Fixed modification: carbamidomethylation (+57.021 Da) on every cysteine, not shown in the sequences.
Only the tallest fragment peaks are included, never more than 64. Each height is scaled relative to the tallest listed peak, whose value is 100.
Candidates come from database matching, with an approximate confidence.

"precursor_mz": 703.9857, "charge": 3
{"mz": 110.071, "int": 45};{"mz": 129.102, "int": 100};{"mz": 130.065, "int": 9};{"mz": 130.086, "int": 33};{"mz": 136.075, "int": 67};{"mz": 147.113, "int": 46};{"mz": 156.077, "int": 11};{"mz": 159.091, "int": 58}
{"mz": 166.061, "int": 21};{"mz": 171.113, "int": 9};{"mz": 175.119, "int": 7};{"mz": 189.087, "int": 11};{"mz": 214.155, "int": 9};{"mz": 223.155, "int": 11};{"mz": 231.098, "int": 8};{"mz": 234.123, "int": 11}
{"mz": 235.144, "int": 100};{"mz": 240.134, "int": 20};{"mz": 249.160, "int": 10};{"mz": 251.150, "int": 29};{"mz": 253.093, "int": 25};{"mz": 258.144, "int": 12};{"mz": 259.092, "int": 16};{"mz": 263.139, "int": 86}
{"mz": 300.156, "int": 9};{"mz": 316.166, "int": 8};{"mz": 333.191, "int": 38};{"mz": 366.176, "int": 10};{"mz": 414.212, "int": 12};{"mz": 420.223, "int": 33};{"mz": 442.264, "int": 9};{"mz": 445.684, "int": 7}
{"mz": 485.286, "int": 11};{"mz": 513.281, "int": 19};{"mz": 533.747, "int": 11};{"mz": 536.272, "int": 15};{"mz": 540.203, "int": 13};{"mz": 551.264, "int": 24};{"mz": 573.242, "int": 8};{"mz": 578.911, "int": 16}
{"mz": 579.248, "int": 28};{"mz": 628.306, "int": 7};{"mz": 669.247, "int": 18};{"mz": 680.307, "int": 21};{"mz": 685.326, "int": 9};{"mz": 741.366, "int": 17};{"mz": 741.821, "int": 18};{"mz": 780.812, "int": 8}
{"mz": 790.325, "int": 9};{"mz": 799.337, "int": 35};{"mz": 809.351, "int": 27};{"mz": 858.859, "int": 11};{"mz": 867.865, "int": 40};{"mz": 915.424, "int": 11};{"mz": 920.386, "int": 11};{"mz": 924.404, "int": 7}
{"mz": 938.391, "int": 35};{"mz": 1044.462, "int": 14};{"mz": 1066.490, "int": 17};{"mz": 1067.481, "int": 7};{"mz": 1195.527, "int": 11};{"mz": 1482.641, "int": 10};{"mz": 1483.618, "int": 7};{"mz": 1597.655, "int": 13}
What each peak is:
| m/z | ion |
|---|---|
| 147.113 | y1 |
| 333.191 | y2 |
| 420.223 | y3 |
| 551.264 | y4 |
| 680.307 | y5 |
| 809.351 | y6 |
| 938.391 | y7 |
| 1066.490 | y8 |
| 533.747 | y8²⁺ |
| 1195.527 | y9 |
| 1482.641 | y12 |
| 741.821 | y12²⁺ |
| 1597.655 | y13 |
| 799.337 | y13²⁺ |
| 867.865 | y14²⁺ |
| 578.911 | y14³⁺ |
| 924.404 | y15²⁺ |
| 263.139 | b2 |
| 513.281 | b4 |
| 628.306 | b5 |
| 685.326 | b6 |
| 915.424 | b8 |
| 1044.462 | b9 |
| 129.102 | y1-H2O |
| 130.086 | y1-NH3 |
| 316.166 | y2-NH3 |
| 920.386 | y7-H2O |
| 790.325 | y13-H2O²⁺ |
| 858.859 | y14-H2O²⁺ |
| 235.144 | a2 |
| 485.286 | a4 |
| 223.155 | internal IH-CO |
| 231.098 | internal TE |
| 240.134 | internal EK-H2O |
| 251.150 | internal IH |
| 253.093 | internal HN(+0.98) |
| 258.144 | internal EK |
| 259.092 | internal EE |
| 366.176 | internal IHN(+0.98) |
| 414.212 | internal YIH |
| 110.071 | immonium H |
| 136.075 | immonium Y |
| 159.091 | immonium W |
| 579.248 | y14³⁺ isotope |
Candidate: VYIHN(+0.98)GTEEKEEEMSWK (0.99)
Mass error: -0.4 ppm
Explained intensity: 85%
From protein: BRISC and BRCA1-A complex member 1 (BABAM1, Q9NWV8)
Species: Homo sapiens
Precursor neutral mass: 2108.935 Da

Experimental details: Derived from Homo sapiens. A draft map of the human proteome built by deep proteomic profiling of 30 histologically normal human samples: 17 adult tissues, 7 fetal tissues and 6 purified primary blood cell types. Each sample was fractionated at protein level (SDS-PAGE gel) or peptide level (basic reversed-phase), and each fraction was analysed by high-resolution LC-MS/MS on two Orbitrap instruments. The sample: clinical group: histologically normal; time: adult; material: B cells; extract: basic reversed-phase peptide fractionation; method: basic reversed-phase fractionation, LTQ Orbitrap Elite; fraction: 23. Note that fragmentation was by HCD.